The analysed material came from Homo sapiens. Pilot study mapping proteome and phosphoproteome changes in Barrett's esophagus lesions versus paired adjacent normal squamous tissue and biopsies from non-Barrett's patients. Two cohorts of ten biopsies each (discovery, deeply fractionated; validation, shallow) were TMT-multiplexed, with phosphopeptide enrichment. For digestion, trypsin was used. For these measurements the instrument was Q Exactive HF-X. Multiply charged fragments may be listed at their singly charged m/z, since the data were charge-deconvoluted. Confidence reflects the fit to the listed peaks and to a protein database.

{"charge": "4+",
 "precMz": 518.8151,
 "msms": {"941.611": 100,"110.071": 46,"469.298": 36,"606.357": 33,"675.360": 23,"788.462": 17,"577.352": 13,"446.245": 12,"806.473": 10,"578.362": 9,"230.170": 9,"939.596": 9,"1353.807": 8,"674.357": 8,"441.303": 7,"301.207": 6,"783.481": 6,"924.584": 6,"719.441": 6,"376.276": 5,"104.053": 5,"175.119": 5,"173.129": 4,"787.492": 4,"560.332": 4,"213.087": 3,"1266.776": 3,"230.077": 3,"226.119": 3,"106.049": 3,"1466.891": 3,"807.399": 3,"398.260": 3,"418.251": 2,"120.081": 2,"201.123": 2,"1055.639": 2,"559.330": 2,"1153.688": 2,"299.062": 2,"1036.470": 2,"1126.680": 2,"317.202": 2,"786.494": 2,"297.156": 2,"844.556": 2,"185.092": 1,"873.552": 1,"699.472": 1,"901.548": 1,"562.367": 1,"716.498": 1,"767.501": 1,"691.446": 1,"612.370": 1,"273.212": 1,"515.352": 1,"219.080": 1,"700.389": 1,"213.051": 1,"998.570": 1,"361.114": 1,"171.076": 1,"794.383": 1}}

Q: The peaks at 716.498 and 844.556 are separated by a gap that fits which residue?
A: The spacing of 128.058 matches glutamine (Q), whose residue mass is 128.059.

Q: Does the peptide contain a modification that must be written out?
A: Yes. Reportable: a TMT 6/10/11-plex tag on the N-terminus and a TMT 6/10/11-plex tag on K14.

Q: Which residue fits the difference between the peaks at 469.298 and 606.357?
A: Measured gap 137.059 versus residue mass 137.059: a match to histidine (H).

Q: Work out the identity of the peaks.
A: immonium H (110.071); internal LS-CO (173.129); y1 (175.119); internal PD-CO (185.092); internal LS (201.123); internal PD (213.087); internal PQ (226.119); tag ion (230.170); a1 (273.212); internal PQA (297.156); b1 (301.207); b2 (398.260); a3 (441.303); b3 (469.298); y2-NH3 (515.352); y8 2+ (577.352); a4 (578.362); b4 (606.357); a5 (691.446); y4-NH3 (699.472); y4 (716.498); b5 (719.441); internal PQALK[TMT6plex] (767.501); b6-H2O (788.462); b6 (806.473); y5 (844.556); b7-H2O (901.548); y6-NH3 (924.584); y6 (941.611); y8 (1153.688); y9 (1266.776); y10 (1353.807); y11 (1466.891)

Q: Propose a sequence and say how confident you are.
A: [TMT6plex]-APAHLSLPDPQALK[TMT6plex]R
Match probability: 99%
Lower-ranked matches: n/a

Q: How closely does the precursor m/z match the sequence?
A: That is an error of +0.2 ppm, since the calculated m/z is 518.8150.

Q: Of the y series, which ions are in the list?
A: y1, y4, y5, y6, y8, y9, y10 and y11.

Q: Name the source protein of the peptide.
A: Progranulin (GRN, P28799), residues 348 to 362.